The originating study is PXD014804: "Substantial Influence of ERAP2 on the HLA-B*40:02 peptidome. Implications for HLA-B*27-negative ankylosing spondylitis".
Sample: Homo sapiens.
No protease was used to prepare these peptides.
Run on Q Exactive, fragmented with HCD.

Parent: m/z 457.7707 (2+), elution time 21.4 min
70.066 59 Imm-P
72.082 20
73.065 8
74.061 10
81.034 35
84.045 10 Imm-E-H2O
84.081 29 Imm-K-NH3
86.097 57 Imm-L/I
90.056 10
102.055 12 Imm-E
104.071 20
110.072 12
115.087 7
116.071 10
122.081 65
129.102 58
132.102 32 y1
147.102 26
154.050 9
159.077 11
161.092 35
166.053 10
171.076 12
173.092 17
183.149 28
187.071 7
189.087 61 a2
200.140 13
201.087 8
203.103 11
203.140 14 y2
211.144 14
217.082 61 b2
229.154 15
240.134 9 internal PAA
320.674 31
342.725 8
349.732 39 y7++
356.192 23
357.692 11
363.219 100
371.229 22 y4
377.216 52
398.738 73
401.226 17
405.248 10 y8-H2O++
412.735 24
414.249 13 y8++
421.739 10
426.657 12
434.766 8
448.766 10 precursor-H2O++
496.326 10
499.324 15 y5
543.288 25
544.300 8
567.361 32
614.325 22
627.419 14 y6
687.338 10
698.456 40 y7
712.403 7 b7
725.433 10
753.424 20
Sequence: SEAKKPAAL (0.99)
Mods: none
Monoisotopic mass: 913.5233 Da
Error: +3.9 ppm
Intensity explained: 34%
Bonds covered: 7 of 8
Protein's organism: Homo sapiens
Neutral mass: 913.527 Da
Order taken from the database: P6-A7